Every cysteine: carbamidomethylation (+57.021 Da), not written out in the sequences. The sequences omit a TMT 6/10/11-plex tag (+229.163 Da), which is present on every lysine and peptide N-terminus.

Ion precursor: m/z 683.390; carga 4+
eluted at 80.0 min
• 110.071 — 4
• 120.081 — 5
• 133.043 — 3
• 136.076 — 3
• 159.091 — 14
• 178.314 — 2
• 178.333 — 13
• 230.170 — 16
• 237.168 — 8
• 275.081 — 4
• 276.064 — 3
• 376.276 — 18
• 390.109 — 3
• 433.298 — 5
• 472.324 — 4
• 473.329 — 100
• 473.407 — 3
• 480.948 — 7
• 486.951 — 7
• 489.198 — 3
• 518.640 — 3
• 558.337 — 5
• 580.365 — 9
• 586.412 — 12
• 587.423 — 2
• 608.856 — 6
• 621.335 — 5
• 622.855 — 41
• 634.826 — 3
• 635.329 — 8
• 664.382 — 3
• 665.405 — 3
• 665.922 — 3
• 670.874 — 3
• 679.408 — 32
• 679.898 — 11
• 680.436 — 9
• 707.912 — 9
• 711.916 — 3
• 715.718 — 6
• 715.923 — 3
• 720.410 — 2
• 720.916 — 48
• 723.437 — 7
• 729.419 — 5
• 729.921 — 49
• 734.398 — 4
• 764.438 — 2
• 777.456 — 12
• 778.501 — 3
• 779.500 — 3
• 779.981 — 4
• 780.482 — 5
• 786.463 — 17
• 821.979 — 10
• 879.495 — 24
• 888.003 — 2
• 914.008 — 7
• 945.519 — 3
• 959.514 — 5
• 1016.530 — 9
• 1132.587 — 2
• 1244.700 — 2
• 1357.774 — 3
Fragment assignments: 376.276 y1 +K; 473.329 y2 +P; 237.168 y2 2+; 586.412 y3 +L; 587.423 b1 +K; 558.337 b6 2+; 1244.700 b7 +E; 622.855 b7 2+; 1357.774 b8 +L; 729.921 b9 2+ +T; 786.463 b10 2+ +L; 821.979 b11 2+ +A; 879.495 b12 2+ +D; 959.514 b13 2+ +C; 1016.530 b14 2+ +N; 720.916 b9-H2O 2+; 777.456 b10-H2O 2+; 275.081 int(CN); 276.064 int(DC); 390.109 int(DCN); 120.081 immonium F; 133.043 immonium C(cam); 230.170 whole tag
Candidate sequences:
- KFLD[Dehydrated]GNELTLADCNLLPK (80%)

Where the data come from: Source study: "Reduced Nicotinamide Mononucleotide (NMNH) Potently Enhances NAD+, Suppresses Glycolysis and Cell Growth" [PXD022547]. Source species: Homo sapiens. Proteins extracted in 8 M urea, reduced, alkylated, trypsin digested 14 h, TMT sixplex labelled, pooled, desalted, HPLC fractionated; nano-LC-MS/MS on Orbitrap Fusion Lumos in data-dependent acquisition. Recorded for this sample: material: cultured cells. Digestion was done with trypsin. For these measurements the instrument was Orbitrap Fusion Lumos and fragmentation was done by HCD.